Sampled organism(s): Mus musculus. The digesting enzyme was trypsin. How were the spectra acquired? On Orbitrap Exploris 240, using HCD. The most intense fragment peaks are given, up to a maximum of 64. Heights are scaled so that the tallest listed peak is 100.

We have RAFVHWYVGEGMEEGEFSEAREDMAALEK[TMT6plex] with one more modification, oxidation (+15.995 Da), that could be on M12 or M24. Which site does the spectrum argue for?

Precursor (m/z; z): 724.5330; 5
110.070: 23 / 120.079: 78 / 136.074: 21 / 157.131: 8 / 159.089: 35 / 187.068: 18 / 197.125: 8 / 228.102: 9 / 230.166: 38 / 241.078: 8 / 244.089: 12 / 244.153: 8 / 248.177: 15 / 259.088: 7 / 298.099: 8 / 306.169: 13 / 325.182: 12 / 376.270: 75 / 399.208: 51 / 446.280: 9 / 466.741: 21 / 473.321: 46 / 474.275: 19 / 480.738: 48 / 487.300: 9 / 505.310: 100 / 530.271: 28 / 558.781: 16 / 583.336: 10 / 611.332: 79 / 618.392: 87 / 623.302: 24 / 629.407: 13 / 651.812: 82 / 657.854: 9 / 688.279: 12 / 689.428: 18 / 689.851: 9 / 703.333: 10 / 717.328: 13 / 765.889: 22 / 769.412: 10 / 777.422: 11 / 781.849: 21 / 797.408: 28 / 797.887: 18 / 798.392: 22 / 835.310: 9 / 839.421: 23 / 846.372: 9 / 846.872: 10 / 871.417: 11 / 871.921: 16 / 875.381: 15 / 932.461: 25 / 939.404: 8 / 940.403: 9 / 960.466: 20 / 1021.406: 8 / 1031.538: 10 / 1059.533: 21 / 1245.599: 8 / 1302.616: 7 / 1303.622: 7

b12²⁺ at 717.328, b13²⁺ at 781.849 and y12²⁺ at 797.887: consistent with M24, not with M12. The site is M24, that is, RAFVHWYVGEGMEEGEFSEAREDM[Oxidation]AALEK[TMT6plex].

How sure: 0.99
What each peak is: {"imm H": 110.070, "imm F": 120.079, "imm Y": 136.074, "imm W": 159.089, "internal GE": 187.068, "cleaved tag": 230.166, "internal EE-H2O": 241.078, "internal GEG": 244.089, "y2-H2O²⁺": 244.153, "internal EE": 259.088, "b5²⁺": 306.169, "y1": 376.270, "b6²⁺": 399.208, "a4": 446.280, "b4": 474.275, "b7²⁺": 480.738, "y2-H2O": 487.300, "y2": 505.310, "b8²⁺": 530.271, "b9²⁺": 558.781, "a5": 583.336, "b5": 611.332, "y3": 618.392, "b10²⁺": 623.302, "b11²⁺": 651.812, "y10-CH4SO²⁺": 657.854, "y4": 689.428, "y10²⁺": 689.851, "b12²⁺": 717.328, "y12-CH4SO²⁺": 765.889, "a6": 769.412, "b13²⁺": 781.849, "b6": 797.408, "y12²⁺": 797.887, "y12²⁺ M+1": 798.392, "y13-CH4SO²⁺": 839.421, "b14²⁺": 846.372, "b14²⁺ M+1": 846.872, "y13²⁺": 871.417, "y13²⁺ M+1": 871.921, "b16²⁺": 939.404, "b7": 960.466, "a8": 1031.538, "b8": 1059.533, "b10": 1245.599, "b11": 1302.616, "b11 M+1": 1303.622}